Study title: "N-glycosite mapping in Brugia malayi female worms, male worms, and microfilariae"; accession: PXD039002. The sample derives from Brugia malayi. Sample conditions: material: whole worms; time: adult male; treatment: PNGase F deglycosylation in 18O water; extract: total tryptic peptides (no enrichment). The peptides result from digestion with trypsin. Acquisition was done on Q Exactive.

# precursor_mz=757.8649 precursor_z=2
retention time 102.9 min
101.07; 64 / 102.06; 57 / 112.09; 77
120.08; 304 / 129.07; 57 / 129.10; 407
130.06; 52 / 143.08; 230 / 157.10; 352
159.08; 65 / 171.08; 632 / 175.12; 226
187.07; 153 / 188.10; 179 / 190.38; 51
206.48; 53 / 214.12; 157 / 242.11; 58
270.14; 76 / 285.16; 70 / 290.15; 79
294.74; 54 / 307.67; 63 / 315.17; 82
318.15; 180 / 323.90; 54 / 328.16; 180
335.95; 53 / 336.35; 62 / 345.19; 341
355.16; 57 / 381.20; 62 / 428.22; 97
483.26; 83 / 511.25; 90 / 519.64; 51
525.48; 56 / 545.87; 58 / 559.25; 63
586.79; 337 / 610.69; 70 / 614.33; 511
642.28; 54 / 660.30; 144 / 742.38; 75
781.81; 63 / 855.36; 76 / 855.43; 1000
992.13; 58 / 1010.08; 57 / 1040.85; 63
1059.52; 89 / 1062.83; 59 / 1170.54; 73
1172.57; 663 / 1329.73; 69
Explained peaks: 175.12 is y1 +R, 345.19 is y3 +P[Oxidation]G, 614.33 is y6 +P[Oxidation]GV, 742.38 is y8 +GA, 855.43 is y9 +P[Oxidation], 428.22 is y9++, 1059.52 is y11 +GF, 1172.57 is y12 +P[Oxidation], 586.79 is y12++, 157.10 is b2 +GV, 214.12 is b3 +G, 660.30 is b7, 1170.54 is b13, 328.16 is y3-NH3, 642.28 is b7-H2O, 129.10 is a2, 101.07 is GA-CO internal, 129.07 is GA internal, 143.08 is P[Oxidation]G-CO internal, 159.08 is GE-CO internal, 171.08 is P[Oxidation]G internal, 187.07 is GE internal, 242.11 is P[Oxidation]GA internal, 270.14 is P[Oxidation]GV internal, 318.15 is P[Oxidation]GF internal, 355.16 is P[Oxidation]GAP[Oxidation] internal, 511.25 is P[Oxidation]GAP[Oxidation]GV internal, 559.25 is P[Oxidation]GFP[Oxidation]GA internal, 102.06 is immonium E, 112.09 is immonium R-NH3, 120.08 is immonium F
Proposed peptide: GVGEP[Oxidation]GFP[Oxidation]GAP[Oxidation]GVP[Oxidation]GR [75%]; other [25%]
Precursor neutral mass: 1513.715 Da